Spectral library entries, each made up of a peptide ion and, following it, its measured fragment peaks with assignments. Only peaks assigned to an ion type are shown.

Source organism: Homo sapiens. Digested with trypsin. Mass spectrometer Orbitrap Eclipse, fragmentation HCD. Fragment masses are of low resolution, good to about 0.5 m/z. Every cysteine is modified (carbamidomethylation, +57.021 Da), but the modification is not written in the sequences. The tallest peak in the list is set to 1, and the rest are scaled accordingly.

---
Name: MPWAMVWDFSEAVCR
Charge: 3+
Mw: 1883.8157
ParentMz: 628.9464
data:
- mz: 120.05
  intensity: 1.00
  ion: "imm. F"
- mz: 175.07
  intensity: 0.59
  ion: "y1+"
- mz: 201.20
  intensity: 0.20
  ion: "a2+"
- mz: 434.13
  intensity: 0.27
  ion: "y3+"
- mz: 435.13
  intensity: 0.48
  ion: "y7++"
- mz: 505.31
  intensity: 0.52
  ion: "y4+"
- mz: 509.07
  intensity: 0.15
  ion: "b8++"
- mz: 585.23
  intensity: 0.55
  ion: "y9++"
- mz: 634.21
  intensity: 1.00
  ion: "y5+"
- mz: 635.21
  intensity: 0.46
  ion: "y5+ 13C"
- mz: 868.35
  intensity: 0.20
  ion: "y7+"
- mz: 902.34
  intensity: 0.30
  ion: "b7+"
- mz: 983.32
  intensity: 0.20
  ion: "y8+"
- mz: 1017.54
  intensity: 0.76
  ion: "b8+"
- mz: 1018.44
  intensity: 0.63
  ion: "b8+ 13C"
Match probability: 99%